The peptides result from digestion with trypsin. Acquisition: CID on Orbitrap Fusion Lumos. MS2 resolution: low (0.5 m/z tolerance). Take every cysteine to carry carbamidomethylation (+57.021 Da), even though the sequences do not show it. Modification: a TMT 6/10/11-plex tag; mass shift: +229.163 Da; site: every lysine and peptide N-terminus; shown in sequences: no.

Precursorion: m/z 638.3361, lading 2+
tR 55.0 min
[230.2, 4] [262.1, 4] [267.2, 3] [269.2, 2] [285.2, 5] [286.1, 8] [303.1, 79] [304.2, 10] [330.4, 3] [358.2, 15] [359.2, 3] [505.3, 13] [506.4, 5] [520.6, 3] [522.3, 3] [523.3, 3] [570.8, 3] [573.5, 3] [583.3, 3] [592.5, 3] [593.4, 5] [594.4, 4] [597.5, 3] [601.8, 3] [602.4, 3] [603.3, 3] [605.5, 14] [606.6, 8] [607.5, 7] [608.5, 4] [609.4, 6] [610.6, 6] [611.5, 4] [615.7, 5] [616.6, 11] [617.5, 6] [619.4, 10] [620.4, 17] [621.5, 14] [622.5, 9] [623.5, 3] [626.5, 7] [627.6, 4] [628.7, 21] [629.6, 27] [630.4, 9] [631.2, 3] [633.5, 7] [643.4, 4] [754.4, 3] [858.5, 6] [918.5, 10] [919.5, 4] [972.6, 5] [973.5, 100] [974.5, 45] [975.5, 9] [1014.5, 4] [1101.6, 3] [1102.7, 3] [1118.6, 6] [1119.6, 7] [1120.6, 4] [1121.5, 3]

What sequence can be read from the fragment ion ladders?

Since the precursor at m/z 638.3361 has charge 2+, its neutral mass is 1274.658 Da.

The y ions, taken from the C-terminus, build up from water plus a proton (19.018):
y2 303.1: +284.1 = tentatively F + H, or H + M(+15.99), or Q + R, order unknown
y(n) 643.4: +340.3 = a stretch that the mass alone does not identify
y(n) 918.5: +275.1 = tentatively C(+57.02) + D, or F + Q, or M(+15.99) + Q, order unknown
Delta mass, final y ion to intact peptide (MH+): 357.2 = Q with the terminal +229.16

The b series goes from the N-terminus, and its starting value is a proton (1.007):
b1 358.2: +357.2 = Q with the terminal +229.16
b2 505.3: +147.1 = F
b3 633.5: +128.2 = Q
b5 858.5: +225.0 = tentatively P + Q, order unknown
b6 973.5: +115.0 = D
b7 1101.6: +128.1 = Q
From the final b ion to the whole peptide (MH+ minus water): 156.1 = R

What the steps support is QFQ[225.0]DQR; they leave the rest open.

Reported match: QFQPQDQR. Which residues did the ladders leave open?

Gap 225.0 -> PQ (225.111)
The whole peptide comes to 1274.657 Da, against 1274.658 measured.

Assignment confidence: 98%
Assigned peaks: y2-18 = 285.2, y2-17 = 286.1, y2 = 303.1, a1 = 330.4, b1 = 358.2, b1 13C = 359.2, b2 = 505.3, b2 13C = 506.4, a3 = 605.5, precursor-18(2+) = 629.6, b3 = 633.5, y5 = 643.4, y6-17 = 754.4, b5 = 858.5, y7 = 918.5, y7 13C = 919.5, b6 = 973.5, b6 13C = 974.5, b7 = 1101.6, b7 13C = 1102.7